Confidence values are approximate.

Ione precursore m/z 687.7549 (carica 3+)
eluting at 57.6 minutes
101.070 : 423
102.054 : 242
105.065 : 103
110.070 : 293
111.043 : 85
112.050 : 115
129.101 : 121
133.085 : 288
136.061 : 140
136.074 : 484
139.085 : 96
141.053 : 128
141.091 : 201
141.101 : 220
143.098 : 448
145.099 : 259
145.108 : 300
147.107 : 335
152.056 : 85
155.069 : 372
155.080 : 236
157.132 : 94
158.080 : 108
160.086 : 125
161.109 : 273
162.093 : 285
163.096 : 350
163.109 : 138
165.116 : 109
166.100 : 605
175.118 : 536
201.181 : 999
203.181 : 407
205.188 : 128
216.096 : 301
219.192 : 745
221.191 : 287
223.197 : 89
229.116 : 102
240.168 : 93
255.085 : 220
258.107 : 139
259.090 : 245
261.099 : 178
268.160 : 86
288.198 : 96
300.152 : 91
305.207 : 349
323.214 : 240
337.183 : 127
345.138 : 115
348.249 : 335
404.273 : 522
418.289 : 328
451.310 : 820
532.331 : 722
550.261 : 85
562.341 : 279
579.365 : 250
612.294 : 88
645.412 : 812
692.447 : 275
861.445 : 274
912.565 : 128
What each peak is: 451.310 = y1 +K(itraq8), 579.365 = y2 +Q, 692.447 = y3 +L, 404.273 = b1 +(itraq8)-V, 532.331 = b2 +Q, 645.412 = b3 +L, 912.565 = b6 +PGL, 562.341 = y2-NH3, 268.160 = int(LPG), 101.070 = immonium Q, 102.054 = immonium E, 305.207 = intact tag
Putative peptide: (itraq8)-VQLPGLSQELLQK(itraq8)
Probability: 0.99
PTMs: an iTRAQ 8-plex tag on the N-terminus and an iTRAQ 8-plex tag on K13 | Theoretical neutral mass: 2060.2455 Da | Error: -1.3 ppm | Bond coverage: 7 of 12 | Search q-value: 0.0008 | Order not fixed by the main ion series: P4-L6, S7-L10

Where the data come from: Proteins were proteolysed with trypsin. MS instrument: Q Exactive HF | fragmentation: HCD.